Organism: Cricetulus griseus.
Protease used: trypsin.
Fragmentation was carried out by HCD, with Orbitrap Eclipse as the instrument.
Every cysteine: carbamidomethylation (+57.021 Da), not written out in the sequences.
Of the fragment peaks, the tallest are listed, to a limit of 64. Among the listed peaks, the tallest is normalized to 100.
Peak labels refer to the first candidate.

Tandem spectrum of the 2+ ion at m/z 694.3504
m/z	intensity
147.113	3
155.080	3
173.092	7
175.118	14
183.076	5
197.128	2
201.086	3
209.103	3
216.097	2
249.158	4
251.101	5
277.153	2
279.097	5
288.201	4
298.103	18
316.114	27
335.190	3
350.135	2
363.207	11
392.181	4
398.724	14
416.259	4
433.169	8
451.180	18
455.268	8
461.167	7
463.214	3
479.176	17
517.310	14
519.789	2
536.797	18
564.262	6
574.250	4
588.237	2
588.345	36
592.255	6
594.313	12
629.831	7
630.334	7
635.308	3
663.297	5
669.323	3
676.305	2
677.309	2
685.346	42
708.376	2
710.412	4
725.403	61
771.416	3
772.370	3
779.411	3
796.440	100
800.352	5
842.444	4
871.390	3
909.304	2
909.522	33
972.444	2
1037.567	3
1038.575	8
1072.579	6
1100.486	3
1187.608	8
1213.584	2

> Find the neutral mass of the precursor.
A neutral mass of 1386.686 Da follows from (m/z − 1.00728) × 2.

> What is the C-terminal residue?
It is arginine (R).

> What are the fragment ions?
| m/z | ion |
|---|---|
| 175.118 | y1 |
| 288.201 | y2 |
| 416.259 | y3 |
| 517.310 | y4 |
| 588.345 | y5 |
| 725.403 | y6 |
| 363.207 | y6^2 |
| 796.440 | y7 |
| 398.724 | y7^2 |
| 909.522 | y8 |
| 455.268 | y8^2 |
| 1072.579 | y9 |
| 536.797 | y9^2 |
| 1187.608 | y10 |
| 594.313 | y10^2 |
| 629.831 | y11^2 |
| 201.086 | b2 |
| 316.114 | b3 |
| 479.176 | b4 |
| 592.255 | b5 |
| 663.297 | b6 |
| 800.352 | b7 |
| 871.390 | b8 |
| 972.444 | b9 |
| 1100.486 | b10 |
| 1213.584 | b11 |
| 708.376 | y6-NH3 |
| 779.411 | y7-NH3 |
| 183.076 | b2-H2O |
| 298.103 | b3-H2O |
| 461.167 | b4-H2O |
| 574.250 | b5-H2O |
| 173.092 | a2 |
| 451.180 | a4 |
| 564.262 | a5 |
| 685.346 | p-H2O^2 |
| 209.103 | internal AH |
| 249.158 | internal YI-CO |
| 251.101 | internal DY-CO |
| 277.153 | internal YI |
| 279.097 | internal DY |
| 350.135 | internal ADY |
| 392.181 | internal DYI |
| 463.214 | internal ADYI |
| 630.334 | y11^2 M+1 |

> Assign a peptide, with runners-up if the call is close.
EADYIAHATQLR
P(correct): 99%

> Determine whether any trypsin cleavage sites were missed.
Missed cleavages: none.

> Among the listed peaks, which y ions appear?
y1, y2, y3, y4, y5, y6, y7, y8, y9, y10 and y11.